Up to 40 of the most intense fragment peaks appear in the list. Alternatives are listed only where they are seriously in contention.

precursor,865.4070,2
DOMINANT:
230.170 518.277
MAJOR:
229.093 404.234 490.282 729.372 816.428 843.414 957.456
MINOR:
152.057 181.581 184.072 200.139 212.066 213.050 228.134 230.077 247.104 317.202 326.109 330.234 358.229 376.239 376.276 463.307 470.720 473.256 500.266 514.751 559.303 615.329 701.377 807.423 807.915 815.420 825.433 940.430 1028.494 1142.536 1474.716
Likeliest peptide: (+229.16)-SSNPNNNANNNLNN
Confidence in the match: secure
PTMs: a TMT 6/10/11-plex tag on the N-terminus; Molecular formula: C64[13C]4H109N24[15N]O28; Precursor mass error: +0.9 ppm; Cleavages seen: 10 of 13; From protein: Uncharacterized protein (PF3D7_1115800, Q8IIK7); Peptide ends: one end was not made by the enzyme
Peak assignments: int. NL-CO (200.139); int. NL (228.134); y2-H2O (229.093); y2-NH3 (230.077); whole tag (230.170); y2 (247.104); b1 (317.202); a2 (376.239); b2 (404.234); a3 (490.282); b3-H2O (500.266); b3 (518.277); b4 (615.329); a5 (701.377); b5 (729.372); a6 (815.420); b6 (843.414); b7-NH3 (940.430); b7 (957.456); b8 (1028.494); b9 (1142.536)

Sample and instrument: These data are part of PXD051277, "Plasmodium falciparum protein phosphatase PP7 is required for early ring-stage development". The material is from Plasmodium falciparum 3D7. Experimental condition: strain: 3D7 DiCre PP7-HA:loxP; material: schizonts (saponin-lysed parasite pellet); medium: RPMI 1640 with Albumax II in human erythrocytes; extract: SMOAC phosphopeptide enrichment, basic reversed-phase fractionation; tmt channels: vehicle (DMSO) vs rapamycin-induced PP7 disruption, 5 each; fraction: fraction 4. The peptides result from digestion with trypsin. Peptides were fragmented with HCD and the spectra were recorded on Orbitrap Eclipse.